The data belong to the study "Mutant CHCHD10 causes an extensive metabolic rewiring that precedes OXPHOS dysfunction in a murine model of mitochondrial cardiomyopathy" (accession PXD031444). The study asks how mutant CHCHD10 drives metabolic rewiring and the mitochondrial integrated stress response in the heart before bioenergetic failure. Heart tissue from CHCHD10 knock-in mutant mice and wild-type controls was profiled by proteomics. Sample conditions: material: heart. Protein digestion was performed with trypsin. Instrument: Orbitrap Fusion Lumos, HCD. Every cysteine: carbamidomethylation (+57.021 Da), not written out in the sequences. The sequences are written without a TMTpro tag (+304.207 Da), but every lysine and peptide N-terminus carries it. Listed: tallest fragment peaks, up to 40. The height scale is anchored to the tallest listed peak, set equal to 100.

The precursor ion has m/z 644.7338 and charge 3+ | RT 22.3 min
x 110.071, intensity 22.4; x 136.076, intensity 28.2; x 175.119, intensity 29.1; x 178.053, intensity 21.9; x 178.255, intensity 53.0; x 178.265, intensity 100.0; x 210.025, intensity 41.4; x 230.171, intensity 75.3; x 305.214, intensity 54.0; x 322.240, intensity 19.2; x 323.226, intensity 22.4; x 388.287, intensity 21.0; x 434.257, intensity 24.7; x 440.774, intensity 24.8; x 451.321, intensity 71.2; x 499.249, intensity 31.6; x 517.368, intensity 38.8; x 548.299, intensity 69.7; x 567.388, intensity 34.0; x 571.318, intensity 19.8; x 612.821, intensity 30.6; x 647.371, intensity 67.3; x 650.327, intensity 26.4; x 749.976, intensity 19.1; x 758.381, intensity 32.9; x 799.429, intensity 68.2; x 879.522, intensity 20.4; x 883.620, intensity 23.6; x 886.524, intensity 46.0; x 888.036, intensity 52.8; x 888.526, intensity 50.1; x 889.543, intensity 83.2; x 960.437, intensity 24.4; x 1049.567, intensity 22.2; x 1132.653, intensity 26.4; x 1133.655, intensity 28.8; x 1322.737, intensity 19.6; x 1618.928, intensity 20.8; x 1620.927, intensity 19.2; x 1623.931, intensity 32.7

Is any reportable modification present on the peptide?
No, there is none to report.

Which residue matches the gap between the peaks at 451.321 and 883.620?
The two peaks differ by 432.299; this matches lysine (K) with a TMTpro tag, residue mass 432.302.

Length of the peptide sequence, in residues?
It has 8 residues.

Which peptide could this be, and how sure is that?
EHIDHIKK
Estimated probability: 0.95

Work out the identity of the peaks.
y1 = 451.321, b4 = 799.429, intact tag = 305.214, y4^2+ = 567.388, b1 = 434.257, y2 = 883.620, immonium H = 110.071, b6 = 1049.567, b2 = 571.318, y7^2+ = 749.976

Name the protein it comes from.
Caveolae-associated protein 4 (Cavin4, A2AMM0), residues 192 to 199.